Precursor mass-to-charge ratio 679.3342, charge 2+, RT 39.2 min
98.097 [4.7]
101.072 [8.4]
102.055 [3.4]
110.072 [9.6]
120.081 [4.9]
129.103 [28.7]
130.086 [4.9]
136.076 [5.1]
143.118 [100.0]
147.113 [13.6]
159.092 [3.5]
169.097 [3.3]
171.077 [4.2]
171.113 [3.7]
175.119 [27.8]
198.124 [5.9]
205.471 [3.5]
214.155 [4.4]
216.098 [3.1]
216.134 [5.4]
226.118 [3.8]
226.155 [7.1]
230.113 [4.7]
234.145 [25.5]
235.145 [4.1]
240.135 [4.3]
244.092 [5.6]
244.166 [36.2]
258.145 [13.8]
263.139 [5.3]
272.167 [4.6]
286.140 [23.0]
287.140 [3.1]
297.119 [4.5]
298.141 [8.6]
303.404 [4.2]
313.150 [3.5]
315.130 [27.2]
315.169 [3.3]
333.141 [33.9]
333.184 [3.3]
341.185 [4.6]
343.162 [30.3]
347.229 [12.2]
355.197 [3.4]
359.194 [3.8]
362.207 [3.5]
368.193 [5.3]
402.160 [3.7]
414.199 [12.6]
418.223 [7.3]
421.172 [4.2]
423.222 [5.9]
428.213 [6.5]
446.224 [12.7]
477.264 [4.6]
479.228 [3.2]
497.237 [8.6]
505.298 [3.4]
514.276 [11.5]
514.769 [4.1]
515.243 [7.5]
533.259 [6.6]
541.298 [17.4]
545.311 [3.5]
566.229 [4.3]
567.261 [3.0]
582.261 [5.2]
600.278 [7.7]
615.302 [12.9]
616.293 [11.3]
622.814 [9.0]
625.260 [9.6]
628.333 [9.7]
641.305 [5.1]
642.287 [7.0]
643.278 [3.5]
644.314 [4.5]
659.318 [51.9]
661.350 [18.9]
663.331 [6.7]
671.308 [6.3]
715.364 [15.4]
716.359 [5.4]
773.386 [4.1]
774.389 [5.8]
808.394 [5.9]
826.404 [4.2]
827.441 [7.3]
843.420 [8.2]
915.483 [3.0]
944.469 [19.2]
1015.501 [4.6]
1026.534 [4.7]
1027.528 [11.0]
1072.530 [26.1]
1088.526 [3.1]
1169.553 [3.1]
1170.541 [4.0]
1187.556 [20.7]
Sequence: [+57.0215]-IDGATQSSPAEPK
Confidence: 85%
Mods: carbamidomethylation on the N-terminus; Molecular formula: C56H92N16O23; Theoretical neutral mass: 1356.6521 Da; Cleavages seen: 10 of 12; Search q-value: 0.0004; Precursor neutral mass: 1356.654 Da
What each peak is: 101.07 = imm(Q), 102.06 = imm(E), 129.10 = y1-H2O, 130.09 = y1-NH3, 143.12 = a1, 147.11 = y1, 171.11 = b1, 226.16 = y2-H2O, 230.11 = internal-GAT, 244.09 = internal-DGA, 244.17 = y2, 258.15 = a2, 286.14 = b2, 298.14 = internal-PAE, 315.17 = a3, 343.16 = b3, 355.20 = y3-H2O, 414.20 = b4, 497.24 = b5-H2O, 515.24 = b5, 541.30 = y5, 628.33 = y6, 715.36 = y7, 826.40 = y8-NH3, 843.42 = y8, 944.47 = y9, 1015.50 = y10, 1072.53 = y11, 1169.55 = y12-H2O, 1170.54 = y12-NH3, 1187.56 = y12

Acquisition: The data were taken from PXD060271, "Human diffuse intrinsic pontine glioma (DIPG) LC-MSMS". Sample species: Homo sapiens. The sample: material: cells; extract: anti-Flag immunoprecipitation. Proteins were subjected to digestion with trypsin. Setup: Q Exactive HF, HCD.